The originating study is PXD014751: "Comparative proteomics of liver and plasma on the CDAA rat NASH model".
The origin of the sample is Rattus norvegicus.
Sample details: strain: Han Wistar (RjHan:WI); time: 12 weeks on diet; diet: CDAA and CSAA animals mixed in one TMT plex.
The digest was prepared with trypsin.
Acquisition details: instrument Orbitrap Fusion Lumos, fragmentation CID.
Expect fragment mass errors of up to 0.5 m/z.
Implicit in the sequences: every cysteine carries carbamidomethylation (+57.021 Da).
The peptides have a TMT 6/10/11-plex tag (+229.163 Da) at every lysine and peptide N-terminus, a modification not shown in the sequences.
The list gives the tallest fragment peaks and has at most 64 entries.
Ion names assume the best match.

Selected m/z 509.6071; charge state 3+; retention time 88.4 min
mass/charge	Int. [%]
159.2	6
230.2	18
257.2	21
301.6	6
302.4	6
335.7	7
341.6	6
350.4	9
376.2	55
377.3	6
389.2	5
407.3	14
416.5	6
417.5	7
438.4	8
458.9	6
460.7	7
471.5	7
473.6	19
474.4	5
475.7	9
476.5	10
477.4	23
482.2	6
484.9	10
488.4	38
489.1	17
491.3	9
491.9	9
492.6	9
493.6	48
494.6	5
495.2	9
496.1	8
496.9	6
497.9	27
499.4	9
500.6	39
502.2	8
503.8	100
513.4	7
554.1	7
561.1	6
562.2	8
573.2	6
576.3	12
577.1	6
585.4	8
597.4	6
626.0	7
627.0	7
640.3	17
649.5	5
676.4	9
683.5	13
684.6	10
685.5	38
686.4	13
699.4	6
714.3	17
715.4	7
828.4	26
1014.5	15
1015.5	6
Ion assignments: y1+ at 376.2 | y2+ at 513.4 | y2++ at 257.2 | y3+ at 699.4 | y3++ at 350.4 | y4++ at 407.3 | b3+ at 488.4 | b4+ at 585.4 | b5+ at 714.3 | b6+ at 828.4 | b7+ at 1014.5 | b8++ at 576.3 | y2-H2O+ at 495.2 | precursor-H2O+++ at 503.8 | imm W at 159.2 | y1+ isotope at 377.3 | b5+ isotope at 715.4 | b7+ isotope at 1015.5
Candidate sequences:
1. SNGPENWHK [98%]
Chemical formula: C62[13C]8H105N17[15N]2O19
Theoretical neutral mass: 1525.8043 Da
Error: -3.2 ppm
Share of listed intensity explained: 41%
Bonds covered: 6 of 8
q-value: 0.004
Protein: Carbonic anhydrase 2 (Ca2, P27139)
Location: 10-18
Order not fixed by the main ion series: S1-G3